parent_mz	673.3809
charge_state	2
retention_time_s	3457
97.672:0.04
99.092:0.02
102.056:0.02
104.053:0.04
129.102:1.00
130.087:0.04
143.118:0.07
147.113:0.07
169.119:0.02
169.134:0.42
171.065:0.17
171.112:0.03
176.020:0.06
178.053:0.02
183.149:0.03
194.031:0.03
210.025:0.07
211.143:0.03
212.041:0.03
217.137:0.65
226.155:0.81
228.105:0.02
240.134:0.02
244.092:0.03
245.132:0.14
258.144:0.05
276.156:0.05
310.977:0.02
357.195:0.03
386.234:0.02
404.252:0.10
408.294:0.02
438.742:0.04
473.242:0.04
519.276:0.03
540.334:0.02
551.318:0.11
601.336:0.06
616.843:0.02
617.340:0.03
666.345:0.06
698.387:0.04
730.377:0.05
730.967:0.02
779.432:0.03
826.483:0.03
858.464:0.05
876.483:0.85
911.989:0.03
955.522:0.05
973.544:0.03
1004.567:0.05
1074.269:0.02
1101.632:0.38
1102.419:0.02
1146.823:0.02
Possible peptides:
* IMPKPIFDKEK [0.99]
Formula: C63H104N14O16S | Error: -0.2 ppm | Cleavages seen: 10 of 10 | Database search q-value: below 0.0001 | Neutral mass: 1344.747 Da
Annotation:
147.113: y1
276.156: y2
404.252: y3
519.276: y4
666.345: y5
779.432: y6
876.483: y7
438.742: y7^2+
1004.567: y8
1101.632: y9
551.318: y9^2+
616.843: y10^2+
245.132: b2
129.102: y1-H2O
130.087: y1-NH3
258.144: y2-H2O
858.464: y7-H2O
217.137: a2
183.149: internal-PI-CO
211.143: internal-PI
226.155: internal-PK
357.195: internal-MPK
473.242: internal-PIFD
601.336: internal-PIFDK
698.387: internal-PKPIFD
730.377: internal-PIFDKE
102.056: imm(E)
104.053: imm(M)
617.340: y10^2+ 13C

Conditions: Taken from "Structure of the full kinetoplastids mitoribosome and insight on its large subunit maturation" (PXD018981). The study's record names Leishmania tarentolae and Trypanosoma cruzi cruzi. The protease used was trypsin. MS instrument: Q Exactive.